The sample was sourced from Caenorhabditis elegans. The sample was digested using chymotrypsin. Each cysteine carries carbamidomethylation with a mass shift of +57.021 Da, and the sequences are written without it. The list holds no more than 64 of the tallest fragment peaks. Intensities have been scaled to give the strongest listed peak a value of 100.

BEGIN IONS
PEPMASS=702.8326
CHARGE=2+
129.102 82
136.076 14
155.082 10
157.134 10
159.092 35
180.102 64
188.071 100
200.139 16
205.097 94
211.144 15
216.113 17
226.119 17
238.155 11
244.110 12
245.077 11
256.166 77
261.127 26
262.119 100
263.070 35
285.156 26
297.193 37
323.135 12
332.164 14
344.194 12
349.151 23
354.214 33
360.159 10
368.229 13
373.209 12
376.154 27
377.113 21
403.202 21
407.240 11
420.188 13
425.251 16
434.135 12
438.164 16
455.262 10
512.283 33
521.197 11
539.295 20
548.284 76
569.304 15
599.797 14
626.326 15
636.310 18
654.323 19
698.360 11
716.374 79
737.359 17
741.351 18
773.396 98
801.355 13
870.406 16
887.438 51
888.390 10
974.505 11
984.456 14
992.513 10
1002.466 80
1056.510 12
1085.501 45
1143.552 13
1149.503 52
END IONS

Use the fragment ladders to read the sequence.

Precursor at m/z 702.8326 and 2+, hence neutral mass 1403.651 Da.

Reading from the C-terminal end, the y series starts at water plus a proton (19.018):
y1 205.097: +186.079 = W
y2 262.119: +57.022 = G
y3 349.151: +87.032 = S
y4 420.188: +71.037 = A
y5 548.284: +128.096 = K
y7 716.374: +168.090 = possibly A + P (order not shown)
y8 773.396: +57.022 = G
y9 887.438: +114.042 = N
y10 1002.466: +115.028 = D
y11 1149.503: +147.037 = M(+15.99)
The whole peptide (MH+) lies 255.15 above the last y ion, matching possibly R + V (order not shown)

The b-ion series, read from the N-terminus, with a start of 1.007 (one proton):
b 256.166: +255.159 = possibly R + V (order not shown)
b 403.202: +147.036 = M(+15.99)
b 1056.510: +653.308 = an unread stretch
b 1143.552: +87.042 = S
Step from the final b ion to the whole peptide (MH+ - H2O): 243.10 = possibly D + Q, or E + N, or G + W (order not shown)

What the steps support is {255.159}M[Oxidation]DNG{168.090}KASGW; they leave the rest open.

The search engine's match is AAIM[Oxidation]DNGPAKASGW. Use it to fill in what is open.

255.159 = AAI (calculated 255.158)
168.090 = PA (calculated 168.090)
The peptide's calculated mass is 1403.650 Da.

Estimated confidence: 99%
Fragment annotation:
205.097 → y1+
262.119 → y2+
349.151 → y3+
420.188 → y4+
548.284 → y5+
716.374 → y7+
773.396 → y8+
887.438 → y9+
1002.466 → y10+
1149.503 → y11+
256.166 → b3+
403.202 → b4+
1056.510 → b11+
1143.552 → b12+
244.110 → y2-H2O+
698.360 → y7-H2O+
870.406 → y9-NH3+
984.456 → y10-H2O+
1085.501 → y11-CH4SO+
238.155 → b3-H2O+
992.513 → b11-CH4SO+
155.082 → int(GP)
200.139 → int(AK)
226.119 → int(GPA)
261.127 → int(IM[Oxidation])
263.070 → int(M[Oxidation]D)
297.193 → int(PAK)
332.164 → int(AIM[Oxidation])
344.194 → int(KASG)
354.214 → int(GPAK)
368.229 → int(PAKA)
376.154 → int(IM[Oxidation]D)
377.113 → int(M[Oxidation]DN)
434.135 → int(M[Oxidation]DNG)
455.262 → int(PAKAS)
512.283 → int(PAKASG)
159.092 → immonium W